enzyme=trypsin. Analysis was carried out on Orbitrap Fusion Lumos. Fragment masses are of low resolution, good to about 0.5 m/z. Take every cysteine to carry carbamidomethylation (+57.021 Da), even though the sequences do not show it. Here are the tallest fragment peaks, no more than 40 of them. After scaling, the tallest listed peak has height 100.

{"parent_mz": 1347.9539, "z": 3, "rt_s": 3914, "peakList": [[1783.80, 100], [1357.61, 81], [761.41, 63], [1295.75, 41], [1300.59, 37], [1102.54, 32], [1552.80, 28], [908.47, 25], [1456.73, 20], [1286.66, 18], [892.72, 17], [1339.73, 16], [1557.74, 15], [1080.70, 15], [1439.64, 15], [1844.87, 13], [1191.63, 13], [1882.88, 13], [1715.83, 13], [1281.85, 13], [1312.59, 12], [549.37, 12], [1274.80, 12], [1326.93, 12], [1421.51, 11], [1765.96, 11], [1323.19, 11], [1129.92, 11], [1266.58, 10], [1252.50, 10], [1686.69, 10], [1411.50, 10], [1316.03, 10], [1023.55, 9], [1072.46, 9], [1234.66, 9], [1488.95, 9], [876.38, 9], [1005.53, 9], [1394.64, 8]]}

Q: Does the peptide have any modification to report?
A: The answer is no.

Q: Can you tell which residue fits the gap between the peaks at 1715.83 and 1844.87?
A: The separation is 129.04, consistent with glutamate (E) at residue mass 129.04.

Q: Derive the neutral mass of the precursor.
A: The expression (m/z − 1.00728) × 3 evaluates to 4040.840 Da.

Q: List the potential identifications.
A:
#1 GAASPSSHVNPGETFIYEWEVPETVGPTPEDPDCLTR 99%

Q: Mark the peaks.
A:
mz,ion
549.37,y4
761.41,y6
876.38,y7
1102.54,y9
1300.59,y11
1357.61,y12
1456.73,y13
1557.74,y14
1686.69,y15
1783.80,y16
892.72,y16++
1882.88,y17
1281.85,y34+++
908.47,b10
1191.63,b13
1439.64,b15
1552.80,b16
1715.83,b17
1844.87,b18
1080.70,b20++
1129.92,b21++
1005.53,b11 or y8